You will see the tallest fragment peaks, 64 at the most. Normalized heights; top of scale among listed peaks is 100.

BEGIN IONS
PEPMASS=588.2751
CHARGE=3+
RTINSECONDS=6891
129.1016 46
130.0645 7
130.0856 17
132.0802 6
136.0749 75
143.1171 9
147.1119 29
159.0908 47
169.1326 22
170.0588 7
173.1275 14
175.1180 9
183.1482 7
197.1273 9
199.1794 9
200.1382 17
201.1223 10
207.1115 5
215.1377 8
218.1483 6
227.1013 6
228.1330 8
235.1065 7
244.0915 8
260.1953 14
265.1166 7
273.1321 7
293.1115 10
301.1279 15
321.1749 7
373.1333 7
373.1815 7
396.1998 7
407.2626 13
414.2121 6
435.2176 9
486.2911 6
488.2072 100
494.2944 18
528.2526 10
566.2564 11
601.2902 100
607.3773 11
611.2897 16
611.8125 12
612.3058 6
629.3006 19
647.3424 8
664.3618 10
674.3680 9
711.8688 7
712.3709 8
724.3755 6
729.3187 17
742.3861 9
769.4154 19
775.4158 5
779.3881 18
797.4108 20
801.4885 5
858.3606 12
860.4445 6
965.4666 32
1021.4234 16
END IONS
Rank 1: HYLNTLYEYMNSSK - 0.99
Modified residues: none; Calculated mass: 1761.8032 Da; Share of listed intensity explained: 33%; Bonds covered: 11 of 13; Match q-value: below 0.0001; Source protein: Envoplakin a (evpla, A0A671YGU6); Residues: 210-223; Precursor neutral mass: 1761.803 Da
Assignments: 129.1016 [y1-18], 130.0856 [y1-17], 136.0749 [immonium Y], 147.1119 [y1], 273.1321 [a2], 301.1279 [b2], 321.1749 [y3], 396.1998 [b3-18], 414.2121 [b3], 435.2176 [y4], 528.2526 [b4], 566.2564 [y5], 611.2897 [b5-18], 629.3006 [b5], 724.3755 [b6-18], 729.3187 [y6], 742.3861 [b6], 858.3606 [y7], 1021.4234 [y8]
Probably co-isolated: RTDDIPVWDQEFLK [z=3] - 260.1953 [y2], 373.1815 [b3], 407.2626 [y3], 488.2072 [b4], 601.2902 [b5], 664.3618 [y5], 779.3881 [y6], 797.4108 [b7], 965.4666 [y7]

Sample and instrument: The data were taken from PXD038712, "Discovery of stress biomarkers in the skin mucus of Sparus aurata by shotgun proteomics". Organism of origin: Sparus aurata. Sample details: material: skin mucus; treatment: hypoxia. Digestion: trypsin. Instrument of acquisition: Q Exactive.